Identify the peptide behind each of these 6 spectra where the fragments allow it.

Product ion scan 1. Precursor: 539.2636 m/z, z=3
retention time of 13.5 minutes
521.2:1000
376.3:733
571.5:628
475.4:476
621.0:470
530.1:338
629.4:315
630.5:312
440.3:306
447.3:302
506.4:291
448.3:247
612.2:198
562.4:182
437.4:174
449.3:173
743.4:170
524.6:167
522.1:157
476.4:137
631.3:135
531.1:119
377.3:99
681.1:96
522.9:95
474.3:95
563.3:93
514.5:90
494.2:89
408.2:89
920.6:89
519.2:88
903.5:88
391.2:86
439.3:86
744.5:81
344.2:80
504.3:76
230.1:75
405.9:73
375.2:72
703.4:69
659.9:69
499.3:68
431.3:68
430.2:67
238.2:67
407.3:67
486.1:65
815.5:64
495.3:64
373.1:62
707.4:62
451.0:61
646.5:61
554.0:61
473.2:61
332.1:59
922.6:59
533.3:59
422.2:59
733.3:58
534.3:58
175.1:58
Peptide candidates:
1) QSHSESSPDGEVK[TMT6plex], 0.99
Mods: a TMT 6/10/11-plex tag on K13
Monoisotopic mass: 1614.7688 Da
Precursor error: +0.1 ppm
Residues the ladder does not order: Q1-S4, P8-E11
What each peak is: y1 (376.3); y1 iso1 (377.3); b4-H2O (422.2); y6²⁺ (437.4); b4 (440.3); y2 (475.4); y2 iso1 (476.4); y8²⁺ (524.6); b11-H2O²⁺ (562.4); b11²⁺ (571.5); b12²⁺ (621.0); b7 (743.4)

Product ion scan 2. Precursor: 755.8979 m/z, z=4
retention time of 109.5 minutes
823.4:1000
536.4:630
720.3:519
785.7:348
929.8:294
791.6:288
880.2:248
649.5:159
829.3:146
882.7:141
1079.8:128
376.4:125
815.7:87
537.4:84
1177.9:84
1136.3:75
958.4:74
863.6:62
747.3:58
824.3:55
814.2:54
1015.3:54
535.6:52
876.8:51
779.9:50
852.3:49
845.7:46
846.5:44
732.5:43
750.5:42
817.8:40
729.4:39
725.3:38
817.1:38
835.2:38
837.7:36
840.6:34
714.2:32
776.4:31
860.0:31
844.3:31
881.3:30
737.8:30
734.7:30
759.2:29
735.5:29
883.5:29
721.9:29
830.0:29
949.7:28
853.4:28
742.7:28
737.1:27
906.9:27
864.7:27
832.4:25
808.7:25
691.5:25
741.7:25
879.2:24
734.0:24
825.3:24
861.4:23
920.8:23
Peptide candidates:
1) [TMT6plex]-KAYWQVHMDQLEVGNELTLC[Carbamidomethyl]K[TMT6plex], 0.55
2) K[TMT6plex]AYWQVHMDQLEVGNELTLC[Carbamidomethyl]K[TMT6plex], 0.45
Too few site-determining ions to place the modification firmly.
What each peak is for the leading candidate: y1 (376.4); y2 (536.4); y2 iso1 (537.4); y3 (649.5); b16³⁺ (720.3); y4-H2O (732.5); b18-H2O³⁺ (785.7); b18³⁺ (791.6); b11²⁺ (815.7); y12²⁺ (817.1); b19-H2O³⁺ (823.4); b19³⁺ (829.3); y5 (863.6); y5 iso1 (864.7); b12²⁺ (880.2); b20³⁺ or y20-H2O³⁺ (882.7); b13²⁺ (929.8); b15²⁺ (1015.3); b16²⁺ (1079.8); b17²⁺ (1136.3); b18-H2O²⁺ (1177.9)

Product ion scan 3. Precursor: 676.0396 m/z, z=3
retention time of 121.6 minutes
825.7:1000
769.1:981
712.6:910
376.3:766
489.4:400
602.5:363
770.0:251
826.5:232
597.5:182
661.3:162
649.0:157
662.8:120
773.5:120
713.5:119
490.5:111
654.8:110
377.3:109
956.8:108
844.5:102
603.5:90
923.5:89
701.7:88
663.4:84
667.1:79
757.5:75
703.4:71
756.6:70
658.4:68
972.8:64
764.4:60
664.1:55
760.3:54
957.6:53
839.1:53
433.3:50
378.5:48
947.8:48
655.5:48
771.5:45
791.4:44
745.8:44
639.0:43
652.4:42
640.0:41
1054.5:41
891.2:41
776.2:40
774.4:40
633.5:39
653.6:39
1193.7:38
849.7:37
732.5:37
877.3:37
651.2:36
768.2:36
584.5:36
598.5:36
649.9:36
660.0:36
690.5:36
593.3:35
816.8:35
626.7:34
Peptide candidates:
1) [TMT6plex]-DLDTVASDM[Oxidation]MVLLK[TMT6plex] picked at isotope +1, 0.95
2) [TMT6plex]-DLDTVASDMM[Oxidation]VLLK[TMT6plex] picked at isotope +1, 0.05
Too few site-determining ions to place the modification firmly.
Mods: a TMT 6/10/11-plex tag on the N-terminus, oxidation on M9 and a TMT 6/10/11-plex tag on K14
Monoisotopic mass: 2024.0939 Da
Residues the ladder does not order: D1-V5, S7-M9
What each peak is for the leading candidate: y1 (376.3); y1 iso1 (377.3); y2 (489.4); y2 iso1 (490.5); y3-H2O (584.5); b9²⁺ (597.5); y3 (602.5); y3 iso1 (603.5); b10²⁺ (662.8); y4 (701.7); b11²⁺ (712.6); b12²⁺ (769.1); b5 (773.5); b5 iso1 (774.4); b13²⁺ (825.7); b6 (844.5); b9 (1193.7)

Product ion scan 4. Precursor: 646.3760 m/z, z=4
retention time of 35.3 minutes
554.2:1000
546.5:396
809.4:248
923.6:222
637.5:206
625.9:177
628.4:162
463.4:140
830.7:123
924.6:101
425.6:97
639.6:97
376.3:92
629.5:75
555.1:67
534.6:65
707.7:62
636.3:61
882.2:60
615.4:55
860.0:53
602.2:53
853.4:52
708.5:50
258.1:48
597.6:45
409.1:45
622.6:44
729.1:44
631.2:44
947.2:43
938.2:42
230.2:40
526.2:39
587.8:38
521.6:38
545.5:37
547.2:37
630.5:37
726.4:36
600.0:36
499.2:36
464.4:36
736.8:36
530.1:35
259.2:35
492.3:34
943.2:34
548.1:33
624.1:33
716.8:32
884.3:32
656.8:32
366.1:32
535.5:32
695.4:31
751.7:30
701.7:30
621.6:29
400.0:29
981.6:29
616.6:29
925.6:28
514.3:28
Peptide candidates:
1) [TMT6plex]-K[TMT6plex]TEVK[TMT6plex]PSSN[Deamidated]GSASSASK[TMT6plex], 0.95
Mods: a TMT 6/10/11-plex tag on the N-terminus, a TMT 6/10/11-plex tag on K1, a TMT 6/10/11-plex tag on K5, deamidation on N9 and a TMT 6/10/11-plex tag on K17
Monoisotopic mass: 2581.4734 Da
Precursor error: +0.6 ppm
Residues the ladder does not order: K1-K5, P6-N9, G10-A12
What each peak is: y1 (376.3); y2 (463.4); y2 iso1 (464.4); y3 (534.6); b9³⁺ (554.2); b12³⁺ (625.9); b5²⁺ (637.5); b9²⁺ (830.7); y8 (923.6); y8 iso1 (924.6)

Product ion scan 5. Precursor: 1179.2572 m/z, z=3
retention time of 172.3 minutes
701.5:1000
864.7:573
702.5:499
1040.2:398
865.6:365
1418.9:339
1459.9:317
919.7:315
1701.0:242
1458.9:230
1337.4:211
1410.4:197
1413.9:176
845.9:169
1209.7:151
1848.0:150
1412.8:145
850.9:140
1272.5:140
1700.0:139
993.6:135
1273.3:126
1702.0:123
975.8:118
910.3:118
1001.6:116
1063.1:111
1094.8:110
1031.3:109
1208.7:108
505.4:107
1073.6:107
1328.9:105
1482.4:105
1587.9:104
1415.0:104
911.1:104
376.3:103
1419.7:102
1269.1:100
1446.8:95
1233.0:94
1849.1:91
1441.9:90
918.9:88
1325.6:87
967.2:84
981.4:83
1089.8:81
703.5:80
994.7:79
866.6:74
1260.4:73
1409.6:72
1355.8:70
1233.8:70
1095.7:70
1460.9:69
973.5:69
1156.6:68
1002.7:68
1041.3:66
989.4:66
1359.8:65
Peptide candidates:
1) AFAGDIANQLATDAVQIFGGYGFNTEYPVEK[TMT6plex], 0.99
Mods: a TMT 6/10/11-plex tag on K31
Monoisotopic mass: 3534.7510 Da
Precursor error: -0.3 ppm
Residues the ladder does not order: A1-L10, T12-A14, F18-G20, P28-V29
What each peak is: y1 (376.3); y2 (505.4); y4 (701.5); y4 iso1 (702.5); b17²⁺ (850.9); y5 (864.7); y5 iso1 (865.6); a10 (973.5); y15²⁺ (975.8); b20²⁺ (981.4); y6 (993.6); y6 iso1 (994.7); b10 (1001.6); b10 iso1 (1002.7); y7 (1094.8); y7 iso1 (1095.7); b12-NH3 (1156.6); y8 (1208.7); y20²⁺ (1233.0); b25²⁺ (1272.5); y9 (1355.8); b14 (1359.8); y10 (1412.8); b15 (1458.9); b17 (1700.0)

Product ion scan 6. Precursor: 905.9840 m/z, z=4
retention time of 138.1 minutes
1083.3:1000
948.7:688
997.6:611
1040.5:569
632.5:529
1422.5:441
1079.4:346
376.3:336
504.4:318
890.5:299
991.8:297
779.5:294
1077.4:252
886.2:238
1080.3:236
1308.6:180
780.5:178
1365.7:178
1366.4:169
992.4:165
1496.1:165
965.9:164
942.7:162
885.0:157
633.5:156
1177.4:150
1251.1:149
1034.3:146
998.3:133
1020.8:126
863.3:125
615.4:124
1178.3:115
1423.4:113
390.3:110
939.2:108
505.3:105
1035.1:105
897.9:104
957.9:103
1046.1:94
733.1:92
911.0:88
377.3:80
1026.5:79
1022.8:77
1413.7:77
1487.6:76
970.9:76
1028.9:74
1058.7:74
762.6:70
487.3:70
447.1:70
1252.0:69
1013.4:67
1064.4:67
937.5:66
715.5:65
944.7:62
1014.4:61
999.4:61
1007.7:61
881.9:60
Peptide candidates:
1) [TMT6plex]-FDGILGMGYPHISVNNVLPVFDNLM[Oxidation]QQK[TMT6plex], 0.99
Mods: a TMT 6/10/11-plex tag on the N-terminus, oxidation on M25 and a TMT 6/10/11-plex tag on K28
Monoisotopic mass: 3619.8937 Da
Precursor error: +3.6 ppm
Residues the ladder does not order: F1-G8, Y9-I12, S13-V17, P19-V20
What each peak is: y1 (376.3); y4²⁺ (390.3); y5²⁺ (447.1); y2-NH3 (487.3); y2 (504.4); y2 iso1 (505.3); y3-NH3 (615.4); y3 (632.5); y3 iso1 (633.5); y10²⁺ (733.1); y4-NH3 (762.6); y4 (779.5); y4 iso1 (780.5); b8 (1020.8); b17²⁺ (1022.8); y16²⁺ (1046.1); b18²⁺ (1079.4); b20²⁺ (1177.4); b21²⁺ (1251.1); b22²⁺ (1308.6); b23²⁺ (1365.7)

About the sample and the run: The sample under study is from Mus musculus. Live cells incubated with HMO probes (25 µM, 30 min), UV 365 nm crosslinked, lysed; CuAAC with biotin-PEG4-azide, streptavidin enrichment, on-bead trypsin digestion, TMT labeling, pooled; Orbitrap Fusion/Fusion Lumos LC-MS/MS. Experimental condition: strain: RAW 264.7; material: macrophage cells; extract: streptavidin enrichment of probe-crosslinked proteins. Protein digestion was performed with trypsin. The technique used to fragment the peptides was CID. Expect fragment mass errors of up to 0.5 m/z.